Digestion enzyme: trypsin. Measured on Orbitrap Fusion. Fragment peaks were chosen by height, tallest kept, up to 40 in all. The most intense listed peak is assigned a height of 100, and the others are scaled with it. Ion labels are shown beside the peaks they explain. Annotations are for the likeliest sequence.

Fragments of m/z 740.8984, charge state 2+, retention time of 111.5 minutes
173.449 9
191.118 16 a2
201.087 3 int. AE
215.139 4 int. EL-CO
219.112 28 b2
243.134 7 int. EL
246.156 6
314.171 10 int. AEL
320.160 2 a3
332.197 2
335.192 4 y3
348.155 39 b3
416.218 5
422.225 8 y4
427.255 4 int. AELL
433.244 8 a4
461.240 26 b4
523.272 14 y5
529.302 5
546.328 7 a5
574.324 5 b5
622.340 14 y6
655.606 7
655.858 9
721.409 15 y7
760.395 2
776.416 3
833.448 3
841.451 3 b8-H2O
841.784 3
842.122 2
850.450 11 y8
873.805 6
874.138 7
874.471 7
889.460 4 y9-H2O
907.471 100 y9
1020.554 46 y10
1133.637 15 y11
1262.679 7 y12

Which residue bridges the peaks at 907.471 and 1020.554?
Measured gap 113.083 versus residue mass 113.084: a match to leucine or isoleucine (L/I).

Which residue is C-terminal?
Residue: lysine (K).

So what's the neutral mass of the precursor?
1479.782 Da = 2 × (m/z − 1.00728).

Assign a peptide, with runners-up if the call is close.
FAELLGEVVTSSTK, almost certain, 99%

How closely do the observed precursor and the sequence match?
Calc. m/z 740.8983, error +0.1 ppm.

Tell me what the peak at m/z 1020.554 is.
The peak at m/z 1020.554 comes from y10, that is, the last 10 residues (LGEVVTSSTK), charge 1+.

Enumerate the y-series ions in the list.
y3, y4, y5, y6, y7, y8, y9, y10, y11 and y12.

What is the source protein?
NADH peroxidase (ABID13_001889, A0A3E2VDV0, Enterocloster citroniae), residues 109 to 122; the same sequence is also encoded elsewhere (other genes: 5).